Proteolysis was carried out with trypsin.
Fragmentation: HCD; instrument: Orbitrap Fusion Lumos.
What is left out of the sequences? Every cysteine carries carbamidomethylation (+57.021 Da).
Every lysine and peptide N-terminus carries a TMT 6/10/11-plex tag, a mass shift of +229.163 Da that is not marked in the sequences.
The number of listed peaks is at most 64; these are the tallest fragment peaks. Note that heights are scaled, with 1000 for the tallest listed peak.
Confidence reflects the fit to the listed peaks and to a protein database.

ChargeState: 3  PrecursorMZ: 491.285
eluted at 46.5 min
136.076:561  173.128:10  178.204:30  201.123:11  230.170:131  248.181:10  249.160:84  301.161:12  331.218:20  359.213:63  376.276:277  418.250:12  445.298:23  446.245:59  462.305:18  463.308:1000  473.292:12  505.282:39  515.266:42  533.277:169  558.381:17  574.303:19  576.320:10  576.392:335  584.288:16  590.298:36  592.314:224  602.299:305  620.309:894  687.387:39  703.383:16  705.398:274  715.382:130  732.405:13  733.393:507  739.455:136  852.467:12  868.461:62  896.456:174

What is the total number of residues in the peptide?
9 residues in total.

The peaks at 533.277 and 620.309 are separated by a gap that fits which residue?
gap=87.032; residue=serine (S); residue mass=87.032

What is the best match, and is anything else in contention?
  ESSSIYISK	near certain

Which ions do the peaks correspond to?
[(136.076, "immonium Y"), (173.128, "int. SI-28"), (201.123, "int. SI"), (230.170, "cleaved tag"), (331.218, "a(1)"), (359.213, "b(1)"), (376.276, "y(1)"), (418.250, "a(2)"), (445.298, "y(2)-18"), (446.245, "b(2)"), (463.308, "y(2)"), (505.282, "a(3)"), (515.266, "b(3)-18"), (533.277, "b(3)"), (558.381, "y(3)-18"), (576.392, "y(3)"), (592.314, "a(4)"), (602.299, "b(4)-18"), (620.309, "b(4)"), (705.398, "a(5)"), (715.382, "b(5)-18"), (733.393, "b(5)"), (739.455, "y(4)"), (868.461, "a(6)"), (896.456, "b(6)")]

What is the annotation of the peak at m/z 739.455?
The annotation at m/z 739.455 is y(4), which stands for the last 4 residues (YISK), charge 1+.